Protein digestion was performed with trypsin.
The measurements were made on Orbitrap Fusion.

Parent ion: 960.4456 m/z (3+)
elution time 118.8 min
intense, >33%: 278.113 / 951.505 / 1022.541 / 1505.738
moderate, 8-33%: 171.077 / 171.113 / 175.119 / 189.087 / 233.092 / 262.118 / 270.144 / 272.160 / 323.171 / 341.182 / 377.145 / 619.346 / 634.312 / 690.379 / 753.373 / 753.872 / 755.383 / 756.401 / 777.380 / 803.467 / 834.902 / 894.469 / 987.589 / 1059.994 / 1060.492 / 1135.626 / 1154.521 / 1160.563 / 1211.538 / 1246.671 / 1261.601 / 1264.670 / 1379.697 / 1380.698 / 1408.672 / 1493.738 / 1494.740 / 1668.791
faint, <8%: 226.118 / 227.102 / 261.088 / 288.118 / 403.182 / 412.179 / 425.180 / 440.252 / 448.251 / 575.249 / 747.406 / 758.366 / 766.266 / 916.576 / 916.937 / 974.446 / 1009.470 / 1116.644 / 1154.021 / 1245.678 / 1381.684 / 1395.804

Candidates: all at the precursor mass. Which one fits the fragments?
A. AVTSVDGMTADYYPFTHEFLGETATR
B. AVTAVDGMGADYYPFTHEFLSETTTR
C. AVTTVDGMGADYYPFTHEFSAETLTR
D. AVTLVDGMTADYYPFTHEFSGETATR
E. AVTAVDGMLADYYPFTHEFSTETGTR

Result: A, AVTSVDGMTADYYPFTHEFLGETATR. The b and y ions that match come to 18 for A, 3 for B, 5 for C, 5 for D and 3 for E.

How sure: firm
Annotated peaks: {"b_2": 171.11, "y_1": 175.12, "b_3": 272.16, "internal-TAD": 288.12, "b_4-H2O": 341.18, "internal-TSVD": 403.18, "b_5-H2O": 440.25, "y_4": 448.25, "y_6": 634.31, "y_7": 747.41, "y_13^2+": 753.37, "y_13^2+ M+1": 753.87, "y_14^2+": 834.90, "y_8": 894.47, "y_17^2+": 1009.47, "y_18^2+": 1059.99, "y_18^2+ M+1": 1060.49, "y_20^2+": 1154.02, "y_20^2+ M+1": 1154.52, "y_10": 1160.56, "b_12": 1211.54, "y_11": 1261.60, "y_12": 1408.67, "y_13": 1505.74, "y_14": 1668.79}
Probably mixed in: YNFNDEIAPVGASFFAR, charge 2, m/z 959.46; its peaks: b_2 278.11, b_3 425.18, y_7 755.38, y_9 951.51, y_10 1022.54, y_11 1135.63, y_12 1264.67, y_13 1379.70, y_14 1493.74